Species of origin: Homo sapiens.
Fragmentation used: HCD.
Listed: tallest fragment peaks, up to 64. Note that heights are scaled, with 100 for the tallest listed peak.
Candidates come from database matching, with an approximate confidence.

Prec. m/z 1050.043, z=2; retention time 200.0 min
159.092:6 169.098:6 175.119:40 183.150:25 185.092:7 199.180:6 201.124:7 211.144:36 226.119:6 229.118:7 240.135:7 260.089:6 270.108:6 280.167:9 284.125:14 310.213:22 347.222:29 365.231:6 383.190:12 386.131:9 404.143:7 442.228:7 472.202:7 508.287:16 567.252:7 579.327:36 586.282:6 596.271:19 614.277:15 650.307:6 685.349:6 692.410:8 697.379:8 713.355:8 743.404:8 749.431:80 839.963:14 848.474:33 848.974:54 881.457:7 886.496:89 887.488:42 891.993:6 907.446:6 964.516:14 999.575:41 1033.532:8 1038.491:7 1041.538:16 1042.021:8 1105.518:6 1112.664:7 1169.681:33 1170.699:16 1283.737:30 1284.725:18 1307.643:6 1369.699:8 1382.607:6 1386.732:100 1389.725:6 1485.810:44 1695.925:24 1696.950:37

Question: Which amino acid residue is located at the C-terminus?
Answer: R, arginine.

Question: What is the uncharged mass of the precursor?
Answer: Neutral mass: 2098.071 Da; formula: (m/z − 1.00728) × 2.

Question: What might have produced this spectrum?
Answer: DSGSPLVC(cam)NGLIHGIASFVR (secure)

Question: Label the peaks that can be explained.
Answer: y1 = 175.119 | y4 = 508.287 | y5 = 579.327 | y6 = 692.410 | y7 = 749.431 | y8 = 886.496 | y9 = 999.575 | y10 = 1112.664 | y11 = 1169.681 | b3 = 260.089 | int(PLV) = 310.213

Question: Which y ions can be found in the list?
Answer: y1, y4, y5, y6, y7, y8, y9, y10 and y11.

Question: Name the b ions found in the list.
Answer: b3.